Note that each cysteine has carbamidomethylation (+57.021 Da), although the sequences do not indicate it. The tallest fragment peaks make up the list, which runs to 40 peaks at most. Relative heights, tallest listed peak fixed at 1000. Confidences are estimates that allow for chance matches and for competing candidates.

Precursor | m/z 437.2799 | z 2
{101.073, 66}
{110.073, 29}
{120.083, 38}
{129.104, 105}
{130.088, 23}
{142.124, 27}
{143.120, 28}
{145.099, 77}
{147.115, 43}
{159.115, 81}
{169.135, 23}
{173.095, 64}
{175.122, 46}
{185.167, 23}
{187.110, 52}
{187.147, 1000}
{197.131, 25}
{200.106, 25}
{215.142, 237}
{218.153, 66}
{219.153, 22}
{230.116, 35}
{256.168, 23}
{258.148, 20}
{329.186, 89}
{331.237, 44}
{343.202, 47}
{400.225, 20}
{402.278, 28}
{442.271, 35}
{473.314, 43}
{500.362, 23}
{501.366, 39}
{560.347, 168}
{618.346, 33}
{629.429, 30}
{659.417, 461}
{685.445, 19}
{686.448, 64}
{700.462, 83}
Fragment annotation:
147.115,y1
218.153,y2
331.237,y3
402.278,y4
473.314,y5
560.347,y6
659.417,y7
215.142,b2
129.104,y1-18
130.088,y1-17
197.131,b2-18
187.147,a2
159.115,internal-VS-28
187.110,internal-VS
230.116,internal-SAA
256.168,internal-AAI
258.148,internal-VSA
329.186,internal-VSAA
343.202,internal-SAAI
Likeliest peptide: TIVSAAIAK, 99%
PTMs: none
Elemental formula: C39H72N10O12
Monoisotopic mass: 872.5331 Da
Precursor mass error: +13.9 ppm
Matched intensity: 76%
Backbone bonds with an ion: 7 of 8
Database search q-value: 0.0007
Protein match: GatB/YqeY domain-containing protein (RAK27_04880, A0AAW9JQW5)
Residues: 101-109
Order taken from the database: T1-I2

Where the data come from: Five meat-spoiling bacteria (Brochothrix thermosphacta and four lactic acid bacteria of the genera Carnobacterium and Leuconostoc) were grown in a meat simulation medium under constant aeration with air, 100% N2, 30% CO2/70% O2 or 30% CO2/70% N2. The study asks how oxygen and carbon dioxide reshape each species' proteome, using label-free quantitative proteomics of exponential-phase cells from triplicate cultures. Sample conditions: material: bacterial cells; medium: meat simulation medium; time: exponential growth phase. The peptides come from proteins digested with trypsin. Instrument = Q Exactive HF-X; fragmentation = HCD.